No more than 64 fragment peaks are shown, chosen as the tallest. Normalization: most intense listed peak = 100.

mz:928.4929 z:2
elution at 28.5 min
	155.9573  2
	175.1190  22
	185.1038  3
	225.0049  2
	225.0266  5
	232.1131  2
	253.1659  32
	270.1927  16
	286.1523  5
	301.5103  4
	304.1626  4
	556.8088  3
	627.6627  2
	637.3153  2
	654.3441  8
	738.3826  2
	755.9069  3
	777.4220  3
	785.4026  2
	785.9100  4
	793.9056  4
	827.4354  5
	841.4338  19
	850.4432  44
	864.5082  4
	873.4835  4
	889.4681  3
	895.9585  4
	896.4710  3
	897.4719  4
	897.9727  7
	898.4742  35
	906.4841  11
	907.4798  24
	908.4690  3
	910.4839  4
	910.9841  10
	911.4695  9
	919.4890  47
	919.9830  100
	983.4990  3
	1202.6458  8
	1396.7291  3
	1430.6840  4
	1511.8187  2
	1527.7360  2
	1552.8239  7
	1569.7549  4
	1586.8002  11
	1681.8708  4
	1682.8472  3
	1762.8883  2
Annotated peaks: {"175.12": "y1 +R", "304.16": "y2 +E", "654.34": "y5 +GHR", "983.50": "y8 +VTE", "1586.80": "y13", "793.91": "y13++", "270.19": "b2 +IR", "873.48": "b7", "1202.65": "b10 +VTE", "1396.73": "b12 +GH", "1552.82": "b13 +R", "1681.87": "b14 +E", "841.43": "b14++", "286.15": "y2-H2O", "637.32": "y5-NH3", "1569.75": "y13-NH3", "253.17": "b2-NH3", "919.49": "prec-H2O++", "919.98": "prec-NH3++"}
Shortlist:
1. IRPYTLEVTEGHRER (prob. 90%)
Mods: none; Molecular formula: C80H130N26O25; Backbone bonds with an ion: 6 of 14; Protein's organism: Streptomyces peucetius; Measured neutral mass: 1854.971 Da; Order taken from the database: I1-R2, P3-E7, V8-E10, G11-H12

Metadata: Taxon: Streptomyces peucetius subsp. caesius. Digestion: trypsin. The mass spectrometer used was Q Exactive HF, with HCD as the fragmentation method.